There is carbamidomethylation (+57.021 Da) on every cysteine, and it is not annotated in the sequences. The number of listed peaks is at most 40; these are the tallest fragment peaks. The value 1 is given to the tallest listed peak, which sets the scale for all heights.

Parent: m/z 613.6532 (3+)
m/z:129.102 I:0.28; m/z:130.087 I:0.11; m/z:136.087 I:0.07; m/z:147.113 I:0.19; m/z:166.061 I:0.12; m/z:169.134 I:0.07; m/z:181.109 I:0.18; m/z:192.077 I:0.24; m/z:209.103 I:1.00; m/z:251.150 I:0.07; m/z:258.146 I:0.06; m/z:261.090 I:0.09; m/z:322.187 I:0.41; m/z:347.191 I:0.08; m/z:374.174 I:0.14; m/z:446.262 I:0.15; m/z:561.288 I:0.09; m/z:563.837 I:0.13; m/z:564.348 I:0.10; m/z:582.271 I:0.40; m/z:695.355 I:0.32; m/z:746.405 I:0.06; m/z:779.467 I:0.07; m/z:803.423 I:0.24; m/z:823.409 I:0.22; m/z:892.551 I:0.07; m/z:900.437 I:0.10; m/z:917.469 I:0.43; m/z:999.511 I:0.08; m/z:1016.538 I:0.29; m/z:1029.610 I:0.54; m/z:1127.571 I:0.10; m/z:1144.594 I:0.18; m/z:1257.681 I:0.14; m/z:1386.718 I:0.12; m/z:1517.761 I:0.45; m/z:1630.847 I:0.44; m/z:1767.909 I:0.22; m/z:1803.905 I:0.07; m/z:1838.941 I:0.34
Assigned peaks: 129.102 y1-H2O | 130.087 y1-NH3 | 147.113 y1 | 181.109 a2 | 209.103 b2 | 251.150 internal-HI | 258.146 y2-H2O | 261.090 internal-ME | 322.187 b3 | 347.191 y3 | 374.174 internal-IME | 446.262 y4 | 561.288 y5 | 582.271 b5 | 695.355 b6 | 746.405 y7 | 803.423 y8 | 823.409 b7 | 900.437 y9-NH3 | 917.469 y9 | 999.511 y10-NH3 | 1016.538 y10 | 1127.571 y11-NH3 | 1144.594 y11 | 1257.681 y12 | 1386.718 y13 | 1517.761 y14 | 1630.847 y15 | 1767.909 y16 | 1838.941 precursor
Putative peptide: AHIMEIQVNGGKDVAEK
Posterior probability: 0.99
Runners-up: -
Modifications: none
Chemical formula: C78H131N23O26S
Precursor error: +1.2 ppm
Backbone bonds with an ion: 14 of 16
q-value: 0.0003
Protein: 60S ribosomal protein L3 (NEMVEDRAFT_v1g237519, A7SU78)
Organism: Nematostella vectensis
Measured neutral mass: 1837.938 Da
Stretches of unproven order: G11-K12, A15-E16

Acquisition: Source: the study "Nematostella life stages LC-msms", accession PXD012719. The specimen is from Nematostella vectensis. The proteins were cleaved with trypsin. MS used: Q Exactive. Fragments with a clear isotope pattern were recalculated as singly charged ions.